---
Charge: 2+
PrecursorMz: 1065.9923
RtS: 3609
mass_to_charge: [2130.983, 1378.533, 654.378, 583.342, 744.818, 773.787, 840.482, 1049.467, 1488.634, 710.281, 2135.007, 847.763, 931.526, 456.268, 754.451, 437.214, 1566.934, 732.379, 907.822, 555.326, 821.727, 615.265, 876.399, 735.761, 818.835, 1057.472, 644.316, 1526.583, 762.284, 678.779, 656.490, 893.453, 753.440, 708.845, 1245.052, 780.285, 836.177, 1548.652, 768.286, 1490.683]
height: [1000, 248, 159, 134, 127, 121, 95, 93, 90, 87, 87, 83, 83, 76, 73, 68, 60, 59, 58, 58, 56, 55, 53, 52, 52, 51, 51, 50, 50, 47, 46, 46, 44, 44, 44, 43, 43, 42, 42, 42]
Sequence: ELAVAVAVSQENDEENEER (toss-up)
Neutral mass: 2129.970 Da
Interpreted peaks: b6 583.342 | b7 654.378 | b8 753.440 | b9 840.482 | p-NH3²⁺ 1057.472 | y11 1378.533 | y13 1548.652 | p 2130.983

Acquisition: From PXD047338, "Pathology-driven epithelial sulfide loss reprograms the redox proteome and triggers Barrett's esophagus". Organism: Homo sapiens. Conditions of this sample: material: esophageal biopsy. Protease used: trypsin. The instrument used was timsTOF Pro 2.